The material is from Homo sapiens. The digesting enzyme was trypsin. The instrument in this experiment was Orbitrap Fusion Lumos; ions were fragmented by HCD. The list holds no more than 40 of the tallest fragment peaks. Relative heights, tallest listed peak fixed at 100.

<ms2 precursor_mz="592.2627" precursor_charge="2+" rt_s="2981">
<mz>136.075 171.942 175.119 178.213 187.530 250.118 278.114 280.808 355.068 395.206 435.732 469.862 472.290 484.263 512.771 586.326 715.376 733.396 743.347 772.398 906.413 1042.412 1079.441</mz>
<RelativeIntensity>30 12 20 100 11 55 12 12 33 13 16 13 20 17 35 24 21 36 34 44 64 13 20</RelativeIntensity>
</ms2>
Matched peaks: y1 (175.12); y3 (395.21); y6 (743.35); y7 (906.41); b2 (278.11); a2 (250.12); imm. Y (136.08)
Top candidate: NYYGYQGYR - 0.99
Chemical formula: C55H70N14O16
Mass error: +1.2 ppm
Intensity explained: 35%
Bonds covered: 4 of 8
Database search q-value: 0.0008
Order taken from the database: N1-Y2, G4-Q6, G7-Y8